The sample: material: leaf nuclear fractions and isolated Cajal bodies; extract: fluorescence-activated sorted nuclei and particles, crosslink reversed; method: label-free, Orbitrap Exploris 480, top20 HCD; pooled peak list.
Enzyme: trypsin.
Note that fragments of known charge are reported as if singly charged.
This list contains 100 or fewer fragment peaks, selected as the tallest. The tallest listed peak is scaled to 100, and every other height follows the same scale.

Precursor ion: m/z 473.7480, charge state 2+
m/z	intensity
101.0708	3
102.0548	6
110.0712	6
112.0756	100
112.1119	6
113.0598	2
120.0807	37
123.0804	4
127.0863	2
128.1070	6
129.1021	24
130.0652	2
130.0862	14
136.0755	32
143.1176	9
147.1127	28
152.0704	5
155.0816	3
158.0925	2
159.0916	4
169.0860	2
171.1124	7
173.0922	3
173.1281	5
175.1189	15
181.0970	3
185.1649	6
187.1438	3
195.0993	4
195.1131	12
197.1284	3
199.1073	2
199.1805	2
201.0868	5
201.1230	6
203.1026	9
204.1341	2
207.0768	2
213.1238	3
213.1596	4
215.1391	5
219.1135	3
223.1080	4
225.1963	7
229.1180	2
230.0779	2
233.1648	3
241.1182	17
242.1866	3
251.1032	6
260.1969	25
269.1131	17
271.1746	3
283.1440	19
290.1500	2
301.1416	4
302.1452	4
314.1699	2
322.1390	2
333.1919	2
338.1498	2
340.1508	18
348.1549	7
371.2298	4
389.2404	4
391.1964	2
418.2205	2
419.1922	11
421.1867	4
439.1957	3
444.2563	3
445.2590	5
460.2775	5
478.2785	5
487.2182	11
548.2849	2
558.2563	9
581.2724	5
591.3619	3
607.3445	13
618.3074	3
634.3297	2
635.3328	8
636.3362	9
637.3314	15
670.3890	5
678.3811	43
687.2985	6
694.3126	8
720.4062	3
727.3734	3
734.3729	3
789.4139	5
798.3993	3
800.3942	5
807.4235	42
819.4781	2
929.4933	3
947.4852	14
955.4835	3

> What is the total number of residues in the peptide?
Residues: 8.

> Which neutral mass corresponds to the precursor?
It is 945.481 Da, since (m/z − 1.00728) × 2 gives that value.

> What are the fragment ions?
- 147.1127: y1
- 260.1969: y2
- 389.2404: y3
- 460.2775: y4
- 607.3445: y5
- 340.1508: b3
- 487.2182: b4
- 558.2563: b5
- 687.2985: b6
- 129.1021: y1-H2O
- 130.0862: y1-NH3
- 242.1866: y2-H2O
- 371.2298: y3-H2O
- 322.1390: b3-H2O
- 197.1284: a2
- 314.1699: int(AEL)
- 348.1549: int(FAE)
- 101.0708: imm Q
- 102.0548: imm E
- 120.0807: imm F

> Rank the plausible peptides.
{"[Gln->pyro-Glu]-QLDFAELK": 0.99}

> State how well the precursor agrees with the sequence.
Referenced to the computed m/z of 473.7477, the error is +0.7 ppm.

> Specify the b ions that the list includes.
b3, b4, b5 and b6.